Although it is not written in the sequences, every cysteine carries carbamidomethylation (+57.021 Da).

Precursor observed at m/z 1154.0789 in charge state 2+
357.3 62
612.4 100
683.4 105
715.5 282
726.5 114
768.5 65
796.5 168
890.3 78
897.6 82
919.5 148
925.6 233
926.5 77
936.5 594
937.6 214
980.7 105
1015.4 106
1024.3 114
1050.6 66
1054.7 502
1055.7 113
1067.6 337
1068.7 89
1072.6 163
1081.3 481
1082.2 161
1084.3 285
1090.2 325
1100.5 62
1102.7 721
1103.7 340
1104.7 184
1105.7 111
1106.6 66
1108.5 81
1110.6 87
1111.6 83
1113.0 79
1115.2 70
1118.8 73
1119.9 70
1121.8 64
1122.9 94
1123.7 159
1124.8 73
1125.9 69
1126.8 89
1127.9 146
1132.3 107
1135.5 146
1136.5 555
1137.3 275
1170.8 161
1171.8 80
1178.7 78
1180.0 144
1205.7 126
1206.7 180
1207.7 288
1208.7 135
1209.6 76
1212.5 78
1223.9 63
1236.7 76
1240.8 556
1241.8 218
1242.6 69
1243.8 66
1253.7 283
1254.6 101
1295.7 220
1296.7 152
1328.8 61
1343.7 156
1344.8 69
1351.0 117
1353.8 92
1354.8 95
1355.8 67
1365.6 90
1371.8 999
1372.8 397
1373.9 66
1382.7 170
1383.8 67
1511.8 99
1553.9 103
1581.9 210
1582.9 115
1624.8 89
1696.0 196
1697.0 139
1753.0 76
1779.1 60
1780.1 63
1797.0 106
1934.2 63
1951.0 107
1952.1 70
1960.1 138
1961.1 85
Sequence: RTVPTKLEEGEMPLNTYSNK (confident)
PTMs: none | Chemical formula: C99H163N27O34S | Intensity explained: 52% | Bonds covered: 14 of 19 | Stretches of unproven order: R1-V3, P4-T5, G10-E11, P13-L14
Peak identities: 1371.8 -> b12 | 936.5 -> y8 | 1240.8 -> b11 | 1054.7 -> b9 | 1081.3 -> b19++ | 1372.8 -> b12 isotope | 1067.6 -> y9 | 1253.7 -> y11 | 925.6 -> b8 | 1241.8 -> b11 isotope | 937.6 -> y8 isotope | 1581.9 -> b14 | 1696.0 -> b15 | 1382.7 -> y12 | 796.5 -> b7 | 1697.0 -> b15 isotope | 1960.1 -> b17 | 1582.9 -> b14 isotope | 1024.3 -> b18++ | 726.5 -> y6 | 1055.7 -> b9 isotope | 1951.0 -> y17 | 1797.0 -> b16 | 683.4 -> b6 | 980.7 -> b17++ | 1553.9 -> a14 | 1254.6 -> y11 isotope | 612.4 -> y5 | 1511.8 -> y13 | 1354.8 -> b12-NH3 | 1353.8 -> b12-H2O | 1624.8 -> y14 | 1068.7 -> y9 isotope | 1961.1 -> b17 isotope | 897.6 -> a8 | 1178.7 -> y10-H2O | 926.5 -> b8 isotope | 1753.0 -> y15 | 1236.7 -> y11-NH3 | 1952.1 -> y17 isotope | 1383.8 -> y12 isotope | 1355.8 -> b12-NH3 isotope | 1050.6 -> y9-NH3 | 768.5 -> a7 | 1223.9 -> b11-NH3 | 357.3 -> b3 | 1779.1 -> b16-H2O

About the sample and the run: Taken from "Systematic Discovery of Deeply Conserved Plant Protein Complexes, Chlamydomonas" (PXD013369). Organism of origin: Chlamydomonas reinhardtii. The peptides come from proteins digested with trypsin. Low-resolution MS/MS; allow 0.5 m/z on fragment masses.